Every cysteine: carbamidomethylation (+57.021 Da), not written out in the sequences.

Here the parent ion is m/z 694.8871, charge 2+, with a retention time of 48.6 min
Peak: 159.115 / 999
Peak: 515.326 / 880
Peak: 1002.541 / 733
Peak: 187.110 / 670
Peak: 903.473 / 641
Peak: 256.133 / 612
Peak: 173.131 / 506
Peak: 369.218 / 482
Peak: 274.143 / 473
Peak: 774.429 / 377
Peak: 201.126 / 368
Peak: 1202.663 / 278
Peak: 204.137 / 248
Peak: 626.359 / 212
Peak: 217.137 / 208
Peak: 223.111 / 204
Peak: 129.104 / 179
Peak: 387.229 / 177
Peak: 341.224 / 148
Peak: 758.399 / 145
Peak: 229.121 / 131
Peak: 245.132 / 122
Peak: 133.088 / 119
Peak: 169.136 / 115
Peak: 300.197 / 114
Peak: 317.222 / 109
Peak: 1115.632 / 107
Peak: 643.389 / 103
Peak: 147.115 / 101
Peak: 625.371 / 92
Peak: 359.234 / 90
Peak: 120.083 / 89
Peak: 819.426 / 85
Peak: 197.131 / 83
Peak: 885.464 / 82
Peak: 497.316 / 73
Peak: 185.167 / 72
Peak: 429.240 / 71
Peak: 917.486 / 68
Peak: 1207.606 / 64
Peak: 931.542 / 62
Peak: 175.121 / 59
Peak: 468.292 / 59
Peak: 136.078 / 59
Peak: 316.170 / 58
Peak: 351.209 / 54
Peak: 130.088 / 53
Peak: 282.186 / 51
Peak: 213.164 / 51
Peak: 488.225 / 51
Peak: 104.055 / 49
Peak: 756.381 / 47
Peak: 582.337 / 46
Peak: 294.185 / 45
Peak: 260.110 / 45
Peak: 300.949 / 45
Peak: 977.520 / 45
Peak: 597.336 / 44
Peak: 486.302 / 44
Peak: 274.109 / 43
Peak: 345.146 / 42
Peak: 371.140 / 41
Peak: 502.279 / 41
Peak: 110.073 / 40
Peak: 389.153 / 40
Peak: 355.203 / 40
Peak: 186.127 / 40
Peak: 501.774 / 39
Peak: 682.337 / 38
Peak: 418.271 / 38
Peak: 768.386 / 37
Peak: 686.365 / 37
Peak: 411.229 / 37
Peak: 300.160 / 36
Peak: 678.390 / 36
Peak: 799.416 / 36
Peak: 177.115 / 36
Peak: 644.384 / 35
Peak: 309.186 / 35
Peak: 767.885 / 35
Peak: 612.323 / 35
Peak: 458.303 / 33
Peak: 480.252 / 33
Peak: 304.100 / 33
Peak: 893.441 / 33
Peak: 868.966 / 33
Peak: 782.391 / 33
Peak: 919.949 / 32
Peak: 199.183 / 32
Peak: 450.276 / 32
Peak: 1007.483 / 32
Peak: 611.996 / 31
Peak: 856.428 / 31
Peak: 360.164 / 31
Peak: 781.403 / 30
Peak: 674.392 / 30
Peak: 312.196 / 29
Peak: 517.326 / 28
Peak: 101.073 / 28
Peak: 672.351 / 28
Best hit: SVSIVEMQPTLGK
Certainty: secure
Chemical formula: C60H105N15O20S
Theoretical neutral mass: 1387.7381 Da
Precursor error: +15.5 ppm
Neutral mass: 1387.760 Da
Residues the ladder does not order: S1-V2
What each peak is: 147.115 -> y1 +K, 204.137 -> y2 +G, 317.222 -> y3 +L, 418.271 -> y4 +T, 515.326 -> y5 +P, 643.389 -> y6 +Q, 774.429 -> y7 +M, 903.473 -> y8 +E, 1002.541 -> y9 +V, 501.774 -> y9++, 1115.632 -> y10 +I, 1202.663 -> y11 +S, 187.110 -> b2 +SV, 274.143 -> b3 +S, 387.229 -> b4 +I, 486.302 -> b5 +V, 129.104 -> y1-H2O, 130.088 -> y1-NH3, 186.127 -> y2-H2O, 300.197 -> y3-NH3, 497.316 -> y5-H2O, 625.371 -> y6-H2O, 626.359 -> y6-NH3, 885.464 -> y8-H2O, 256.133 -> b3-H2O, 369.218 -> b4-H2O, 468.292 -> b5-H2O, 597.336 -> b6-H2O, 856.428 -> b8-H2O, 159.115 -> a2, 359.234 -> a4, 458.303 -> a5, 173.131 -> internal SI-CO, 185.167 -> internal IV-CO, 201.126 -> internal SI, 213.164 -> internal IV, 229.121 -> internal VE, 260.110 -> internal MQ, 294.185 -> internal PTL-H2O, 312.196 -> internal PTL, 360.164 -> internal VEM, 389.153 -> internal EMQ, 429.240 -> internal SIVE, 488.225 -> internal VEMQ, 101.073 -> imm Q, 104.055 -> imm M, 502.279 -> y9++ 13C

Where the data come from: Recorded for this sample: material: bacterial cells; medium: meat simulation medium; time: exponential growth phase. Proteins were cut into peptides with trypsin. Setup: Q Exactive HF-X, HCD.